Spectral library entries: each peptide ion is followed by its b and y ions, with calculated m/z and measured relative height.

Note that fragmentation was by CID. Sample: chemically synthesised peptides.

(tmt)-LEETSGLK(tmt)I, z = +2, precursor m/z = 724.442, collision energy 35
330.236 : 2 y4++, 343.254 : 64 b1
373.752 : 2 y5++, 472.297 : 77 b2
489.360 : 14 y2, 553.319 : 11 y8++
601.339 : 34 b3, 602.444 : 16 y3
659.465 : 100 y4, 702.387 : 25 b4
746.497 : 16 y5, 789.419 : 5 b5
846.441 : 11 b6, 847.545 : 27 y6
959.525 : 11 b7, 976.588 : 30 y7
1105.630 : 70 y8

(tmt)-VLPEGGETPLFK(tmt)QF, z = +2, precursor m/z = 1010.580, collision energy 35
329.239 : 40 b1, 442.323 : 76 b2
539.375 : 2 b3, 651.403 : 26 y3
668.418 : 25 b4, 725.440 : 8 b5
782.461 : 8 b6, 789.922 : 14 y12++
798.471 : 25 y4, 846.464 : 20 y13++
864.011 : 65 b12++, 911.504 : 35 b7
928.040 : 70 b13++, 1012.551 : 2 b8
1109.604 : 28 b9, 1222.688 : 10 b10
1238.698 : 5 y8, 1295.720 : 10 y9
1352.741 : 30 y10, 1369.756 : 9 b11
1481.784 : 3 y11, 1578.837 : 100 y12
1691.921 : 17 y13

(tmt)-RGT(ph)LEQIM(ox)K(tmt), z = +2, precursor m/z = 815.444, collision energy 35
369.199 : 2 b4++, 376.276 : 24 y1
386.271 : 16 b1, 443.293 : 5 b2
447.252 : 1 y5++, 497.750 : 3 b6++
523.311 : 12 y2, 594.301 : 1 y7++
624.307 : 6 b3, 627.809 : 13 b8++
636.395 : 17 y3, 737.391 : 28 b4
764.454 : 49 y4, 866.433 : 44 b5
893.496 : 36 y5, 994.492 : 18 b6
1006.580 : 100 y6, 1107.576 : 16 b7
1187.594 : 2 y7, 1244.616 : 10 y8
1254.611 : 11 b8

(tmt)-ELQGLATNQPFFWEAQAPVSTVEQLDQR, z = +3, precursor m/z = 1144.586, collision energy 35
418.204 : 5 y3, 472.297 : 2 b2
531.289 : 6 y4, 600.355 : 6 b3
636.333 : 8 y11++, 657.377 : 2 b4
659.347 : 6 y5, 671.852 : 6 y12++
735.881 : 3 y13++, 770.461 : 17 b5
771.400 : 14 y14++, 788.390 : 25 y6
835.921 : 3 y15++, 841.498 : 17 b6
887.458 : 8 y7, 928.961 : 11 y16++
942.546 : 6 b7, 988.506 : 8 y8
1002.495 : 6 y17++, 1056.589 : 14 b8
1075.538 : 30 y9, 1076.029 : 11 y18++
1124.555 : 19 y19++, 1174.606 : 2 y10
1184.647 : 42 b9, 1188.585 : 6 y20++
1245.606 : 6 y21++, 1271.659 : 100 y11
1281.700 : 2 b10, 1296.130 : 3 y22++
1331.648 : 12 y23++, 1342.696 : 47 y12
1388.190 : 3 y24++, 1416.701 : 2 y25++
1428.768 : 9 b11, 1470.755 : 11 y13
1537.273 : 2 y27++, 1541.792 : 9 y14
1575.837 : 20 b12, 1670.834 : 5 y15
1761.916 : 8 b13, 1856.914 : 5 y16
1890.959 : 5 b14, 1961.996 : 3 b15

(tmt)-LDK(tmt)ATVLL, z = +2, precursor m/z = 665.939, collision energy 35
343.254 : 3 b1, 443.792 : 7 b4++
458.281 : 20 b2, 494.816 : 37 y7++
543.850 : 88 b6++, 600.392 : 100 b7++
873.597 : 15 y6, 886.576 : 1 b4
987.624 : 2 b5, 988.624 : 5 y7
1086.692 : 2 b6

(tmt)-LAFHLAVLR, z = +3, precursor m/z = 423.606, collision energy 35
175.119 : 5 y1, 286.200 : 2 y5++
288.203 : 3 y2, 343.254 : 1 b1
349.713 : 100 b4++, 354.729 : 11 y6++
387.271 : 20 y3, 406.255 : 31 b5++
441.774 : 18 b6++, 458.309 : 85 y4
491.308 : 8 b7++, 547.850 : 2 b8++
561.360 : 71 b3, 571.393 : 62 y5
698.419 : 14 b4, 708.452 : 1 y6

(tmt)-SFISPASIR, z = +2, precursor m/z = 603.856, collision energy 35
175.119 : 12 y1, 272.166 : 1 y5++
288.203 : 6 y2, 317.202 : 31 b1
372.224 : 6 y7++, 375.235 : 4 y3
446.272 : 9 y4, 464.271 : 52 b2
543.325 : 32 y5, 577.355 : 64 b3
630.357 : 64 y6, 664.387 : 100 b4
743.441 : 52 y7, 761.440 : 3 b5
832.477 : 48 b6, 890.509 : 64 y8
919.509 : 66 b7, 1032.593 : 27 b8